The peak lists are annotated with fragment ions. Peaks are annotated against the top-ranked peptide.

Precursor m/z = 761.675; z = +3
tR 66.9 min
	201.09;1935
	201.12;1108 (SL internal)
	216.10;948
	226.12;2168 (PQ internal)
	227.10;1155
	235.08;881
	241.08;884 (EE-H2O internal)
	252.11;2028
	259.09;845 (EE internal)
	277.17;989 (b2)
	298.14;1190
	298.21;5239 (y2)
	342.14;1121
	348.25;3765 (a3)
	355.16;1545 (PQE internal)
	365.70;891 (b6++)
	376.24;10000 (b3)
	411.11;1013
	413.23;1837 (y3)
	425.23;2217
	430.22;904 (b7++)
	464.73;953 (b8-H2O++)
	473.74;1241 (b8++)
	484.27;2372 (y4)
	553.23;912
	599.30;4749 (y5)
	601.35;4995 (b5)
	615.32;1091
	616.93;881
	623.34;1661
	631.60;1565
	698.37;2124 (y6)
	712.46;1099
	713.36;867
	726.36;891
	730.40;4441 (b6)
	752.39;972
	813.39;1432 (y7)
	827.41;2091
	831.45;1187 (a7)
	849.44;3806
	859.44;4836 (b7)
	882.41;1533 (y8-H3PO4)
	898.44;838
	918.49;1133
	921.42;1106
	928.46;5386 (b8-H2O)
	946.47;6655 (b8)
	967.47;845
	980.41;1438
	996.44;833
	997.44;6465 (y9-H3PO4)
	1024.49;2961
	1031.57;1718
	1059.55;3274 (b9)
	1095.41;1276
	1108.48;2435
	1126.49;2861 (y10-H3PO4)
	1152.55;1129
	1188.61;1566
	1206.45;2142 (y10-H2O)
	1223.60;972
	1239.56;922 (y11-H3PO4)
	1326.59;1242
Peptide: R[Label:13C(6)]NVPQEESLEDS[Phospho]DVDADFK[Label:2H(4)] (0.99)
Molecular formula: C85[13C]6H138[2H]4N25O41P
Intensity explained: 65%
Bonds covered: 13 of 18
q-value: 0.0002
From protein: Importin subunit alpha-4 (KPNA3, O00505)
Residues: 49-67

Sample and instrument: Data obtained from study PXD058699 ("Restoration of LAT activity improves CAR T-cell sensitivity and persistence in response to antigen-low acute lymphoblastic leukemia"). Sample: Homo sapiens. Recorded for this sample: strain: Jurkat (CD22BBz CAR clone) co-incubated with NALM6; material: cells; time: 15 min co-incubation; extract: phosphopeptides (TiO2 and Fe-NTA enrichment); fraction: high pH fraction 11. The protease used was trypsin. Run on Q Exactive HF-X, fragmented with HCD.